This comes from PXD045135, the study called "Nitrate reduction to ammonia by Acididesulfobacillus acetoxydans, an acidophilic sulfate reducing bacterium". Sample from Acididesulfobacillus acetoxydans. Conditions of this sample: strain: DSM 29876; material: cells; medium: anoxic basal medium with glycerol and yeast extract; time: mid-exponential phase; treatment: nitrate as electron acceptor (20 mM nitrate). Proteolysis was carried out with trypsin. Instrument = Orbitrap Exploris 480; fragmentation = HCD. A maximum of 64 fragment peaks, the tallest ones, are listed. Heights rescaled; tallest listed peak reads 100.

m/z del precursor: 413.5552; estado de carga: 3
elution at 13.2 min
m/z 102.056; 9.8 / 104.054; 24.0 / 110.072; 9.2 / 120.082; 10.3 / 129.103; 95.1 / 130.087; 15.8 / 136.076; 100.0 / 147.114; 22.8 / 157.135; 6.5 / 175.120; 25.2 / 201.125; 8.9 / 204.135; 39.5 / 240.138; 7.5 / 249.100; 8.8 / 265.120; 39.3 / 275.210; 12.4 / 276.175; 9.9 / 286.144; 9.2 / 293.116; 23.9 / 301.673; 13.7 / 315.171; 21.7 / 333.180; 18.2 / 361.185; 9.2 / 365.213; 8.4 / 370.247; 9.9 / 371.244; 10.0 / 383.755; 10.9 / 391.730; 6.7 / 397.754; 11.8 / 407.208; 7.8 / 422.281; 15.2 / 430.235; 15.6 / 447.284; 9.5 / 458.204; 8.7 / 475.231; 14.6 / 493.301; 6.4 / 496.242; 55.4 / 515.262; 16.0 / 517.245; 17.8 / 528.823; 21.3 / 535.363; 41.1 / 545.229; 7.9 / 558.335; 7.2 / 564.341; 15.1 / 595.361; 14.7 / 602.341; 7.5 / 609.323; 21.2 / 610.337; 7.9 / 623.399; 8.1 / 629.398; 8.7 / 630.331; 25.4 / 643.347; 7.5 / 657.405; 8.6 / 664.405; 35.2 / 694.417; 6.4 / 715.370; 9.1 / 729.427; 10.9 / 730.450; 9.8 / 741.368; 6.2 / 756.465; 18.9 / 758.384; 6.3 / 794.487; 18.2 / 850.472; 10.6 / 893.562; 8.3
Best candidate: MEKGALLYEGK, probability 99%
Calculated monoisotopic mass: 1237.6377 Da
Share of listed intensity explained: 44%
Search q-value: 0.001
Taxon: Acididesulfobacillus acetoxydans
Precursor neutral mass: 1237.644 Da
Annotated peaks: 136.076: immonium Y; 129.103: y1-H2O+; 496.242: y4+; 204.135: y2+; 630.331: b6+; 104.054: immonium M; 147.114: y1+; 315.171: y3-H2O+; 609.323: y5+; 333.180: y3+; 517.245: b5+; 130.087: y1-NH3+; 850.472: y8+; 370.247: int(KGAL); 102.056: immonium E